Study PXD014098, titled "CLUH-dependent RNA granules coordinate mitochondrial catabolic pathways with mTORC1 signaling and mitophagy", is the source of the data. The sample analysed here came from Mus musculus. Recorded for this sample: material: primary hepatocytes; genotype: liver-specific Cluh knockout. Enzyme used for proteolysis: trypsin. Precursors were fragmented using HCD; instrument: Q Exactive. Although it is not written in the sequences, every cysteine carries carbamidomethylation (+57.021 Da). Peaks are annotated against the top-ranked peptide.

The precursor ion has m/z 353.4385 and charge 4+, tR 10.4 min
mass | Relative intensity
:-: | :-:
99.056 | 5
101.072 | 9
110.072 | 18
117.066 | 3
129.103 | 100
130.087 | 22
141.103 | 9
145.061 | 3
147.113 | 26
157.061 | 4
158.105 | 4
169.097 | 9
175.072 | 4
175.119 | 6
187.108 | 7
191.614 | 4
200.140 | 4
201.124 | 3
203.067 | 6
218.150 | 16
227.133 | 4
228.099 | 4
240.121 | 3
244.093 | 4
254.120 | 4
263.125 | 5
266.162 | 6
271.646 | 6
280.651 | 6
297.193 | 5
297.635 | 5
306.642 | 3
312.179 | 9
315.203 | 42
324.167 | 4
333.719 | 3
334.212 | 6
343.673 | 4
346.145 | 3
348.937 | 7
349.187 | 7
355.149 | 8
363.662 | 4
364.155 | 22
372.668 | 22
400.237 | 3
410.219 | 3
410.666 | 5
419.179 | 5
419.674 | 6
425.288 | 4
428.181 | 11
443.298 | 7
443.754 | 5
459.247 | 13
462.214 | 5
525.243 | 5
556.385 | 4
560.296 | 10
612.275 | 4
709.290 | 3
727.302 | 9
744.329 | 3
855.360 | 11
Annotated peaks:
- y1+, 147.113
- y2+, 218.150
- y3+, 315.203
- y3++, 158.105
- y4+, 443.298
- y5+, 556.385
- y7++, 400.237
- y8++, 443.754
- b2+, 266.162
- b4+, 410.219
- b5+, 525.243
- b5++, 263.125
- b6+, 612.275
- b6++, 306.642
- b7+, 727.302
- b7++, 364.155
- b8+, 855.360
- b8++, 428.181
- y1-H2O+, 129.103
- y1-NH3+, 130.087
- y2-H2O+, 200.140
- y2-NH3+, 201.124
- y3-H2O+, 297.193
- y4-H2O+, 425.288
- y6-NH3++, 334.212
- b5-H2O++, 254.120
- b6-H2O++, 297.635
- b7-H2O+, 709.290
- b7-H2O++, 355.149
- b8-H2O++, 419.179
- b8-NH3++, 419.674
- prec-H2O++++, 348.937
- prec-NH3++++, 349.187
- internal-GS-CO, 117.066
- internal-PA-CO, 141.103
- internal-GS, 145.061
- internal-PA, 169.097
- internal-SD-CO, 175.072
- internal-SD, 203.067
- internal-DQ, 244.093
- imm Q, 101.072
- imm H, 110.072
Candidate peptides:
1) HKGSDSDQLKPAK [99%]
PTMs: none | Chemical formula: C59H99N19O21 | Monoisotopic mass: 1409.7263 Da | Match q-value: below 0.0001 | From protein: Electron transfer flavoprotein-ubiquinone oxidoreductase, mitochondrial (Etfdh, Q921G7)